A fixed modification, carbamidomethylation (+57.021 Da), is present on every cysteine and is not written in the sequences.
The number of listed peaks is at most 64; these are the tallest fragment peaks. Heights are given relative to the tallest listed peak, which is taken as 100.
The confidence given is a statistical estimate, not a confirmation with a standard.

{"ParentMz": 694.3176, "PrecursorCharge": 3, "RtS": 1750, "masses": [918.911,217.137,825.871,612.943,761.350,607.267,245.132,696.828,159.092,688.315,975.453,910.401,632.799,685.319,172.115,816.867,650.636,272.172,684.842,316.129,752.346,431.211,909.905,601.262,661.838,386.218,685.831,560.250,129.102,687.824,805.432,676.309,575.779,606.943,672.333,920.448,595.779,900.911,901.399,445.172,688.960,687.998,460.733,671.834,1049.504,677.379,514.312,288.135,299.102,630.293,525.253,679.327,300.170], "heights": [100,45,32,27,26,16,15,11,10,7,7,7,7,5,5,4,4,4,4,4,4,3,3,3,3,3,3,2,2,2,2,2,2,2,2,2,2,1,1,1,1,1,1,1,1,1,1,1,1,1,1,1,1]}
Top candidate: MIWEEQNTEDQYKNPR 99%
Modifications: none; Chemical formula: C89H133N25O31S; Theoretical neutral mass: 2079.9320 Da; Matched intensity: 85%; Backbone bonds with an ion: 14 of 15; Order not fixed by the main ion series: P15-R16
Marked peaks:
159.092  imm W
217.137  a2
245.132  b2
272.172  y2
288.135  internal WE-CO
300.170  internal IW
316.129  internal WE
386.218  y3
431.211  b3
445.172  internal WEE
460.733  y7 2+
514.312  y4
525.253  y8 2+
560.250  b4
575.779  y9 2+
612.943  y14 3+
632.799  y10 2+
650.636  y15 3+
677.379  y5
687.824  y11-H2O 2+
688.315  parent-H2O 3+
696.828  y11 2+
752.346  y12-H2O 2+
761.350  y12 2+
805.432  y6
816.867  y13-H2O 2+
825.871  y13 2+
909.905  y14-H2O 2+
910.401  y14-NH3 2+
918.911  y14 2+
975.453  y15 2+
1049.504  y8

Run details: How were the ions fragmented? By HCD. These are synthetic peptides, not a digest.